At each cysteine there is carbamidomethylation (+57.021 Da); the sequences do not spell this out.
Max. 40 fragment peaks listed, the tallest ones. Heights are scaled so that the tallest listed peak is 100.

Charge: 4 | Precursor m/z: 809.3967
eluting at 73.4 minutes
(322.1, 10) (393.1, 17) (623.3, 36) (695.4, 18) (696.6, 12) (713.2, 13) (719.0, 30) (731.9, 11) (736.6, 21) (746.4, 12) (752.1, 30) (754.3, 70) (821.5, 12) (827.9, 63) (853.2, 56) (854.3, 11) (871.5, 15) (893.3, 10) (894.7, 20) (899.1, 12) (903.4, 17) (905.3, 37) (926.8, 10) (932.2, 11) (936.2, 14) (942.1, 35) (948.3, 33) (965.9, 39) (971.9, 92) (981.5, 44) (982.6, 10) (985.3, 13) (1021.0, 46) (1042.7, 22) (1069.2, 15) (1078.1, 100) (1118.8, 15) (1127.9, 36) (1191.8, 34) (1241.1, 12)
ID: EYPGAHTATIKYTSALTYDAVQVMTEAFR
Estimated probability: 0.99
Precursor error: -3.9 ppm | Share of listed intensity explained: 80% | Bonds covered: 12 of 28 | Observed mass: 3233.558 Da
Peaks accounted for: 322.1: y2, 393.1: y3, 623.3: y5, 695.4: b19 3+, 719.0: b20 3+, 752.1: b21 3+ or b14-H2O 2+, 754.3: y6, 827.9: b23 3+, 853.2: b16 2+ or y7, 871.5: b24 3+, 894.7: b17-H2O 2+, 903.4: b17 2+, 905.3: b25 3+, 948.3: b26 3+, 971.9: b27 3+, 981.5: y8, 982.6: y8 M+1, 985.3: b18 2+, 1021.0: b28 3+, 1042.7: b19 2+, 1069.2: b20-H2O 2+, 1078.1: b20 2+, 1118.8: b21-H2O 2+, 1127.9: b21 2+, 1191.8: b22 2+, 1241.1: b23 2+

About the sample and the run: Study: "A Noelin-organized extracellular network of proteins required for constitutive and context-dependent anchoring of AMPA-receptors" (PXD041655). The study's record names Mus musculus and Rattus norvegicus. The sample: method: Orbitrap Elite, nanoLC-MS/MS, CID top-10, positive; genotype: Noelin-1/2/3 triple knockout; treatment: affinity purification with anti-GluA1-4 antibody mix. Proteins were cut into peptides with trypsin. For these spectra the fragmentation method was CID. Fragments were measured at unit resolution, so match them within 0.5 m/z.